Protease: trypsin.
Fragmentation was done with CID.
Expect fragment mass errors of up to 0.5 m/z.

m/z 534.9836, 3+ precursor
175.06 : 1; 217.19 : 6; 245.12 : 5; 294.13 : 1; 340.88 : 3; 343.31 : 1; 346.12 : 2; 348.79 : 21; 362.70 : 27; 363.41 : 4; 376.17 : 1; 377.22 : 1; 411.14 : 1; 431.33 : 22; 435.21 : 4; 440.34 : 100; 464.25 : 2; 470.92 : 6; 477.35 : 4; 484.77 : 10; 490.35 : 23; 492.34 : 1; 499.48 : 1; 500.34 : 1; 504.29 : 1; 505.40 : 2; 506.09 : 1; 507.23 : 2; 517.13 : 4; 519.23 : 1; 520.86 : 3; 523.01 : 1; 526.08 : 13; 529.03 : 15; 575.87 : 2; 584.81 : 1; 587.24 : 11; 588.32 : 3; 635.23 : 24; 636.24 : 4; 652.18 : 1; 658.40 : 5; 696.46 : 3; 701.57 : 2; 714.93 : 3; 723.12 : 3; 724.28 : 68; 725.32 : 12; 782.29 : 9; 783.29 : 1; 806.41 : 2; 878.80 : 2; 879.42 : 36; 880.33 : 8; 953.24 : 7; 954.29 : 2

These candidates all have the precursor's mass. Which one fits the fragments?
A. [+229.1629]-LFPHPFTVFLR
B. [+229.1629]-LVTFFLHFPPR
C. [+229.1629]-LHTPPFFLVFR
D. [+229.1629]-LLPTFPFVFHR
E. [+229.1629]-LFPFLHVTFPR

Chosen: A ([+229.1629]-LFPHPFTVFLR). Number of matched b and y ions: 16 for A, 3 for B, 4 for C, 4 for D and 7 for E.

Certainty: 99%
Peak annotations: 435.21 y3; 635.23 y5; 782.29 y6; 879.42 y7; 440.34 y7++; 490.35 b2; 587.24 b3; 724.28 b4; 362.70 b4++; 484.77 b6++; 658.40 b9++; 714.93 b10++; 517.13 y4-NH3; 431.33 y7-H2O++; 526.08 b7-H2O++; 529.03 precursor-H2O+++; 588.32 b3 iso1; 636.24 y5 iso1; 725.32 b4 iso1; 783.29 y6 iso1; 880.33 y7 iso1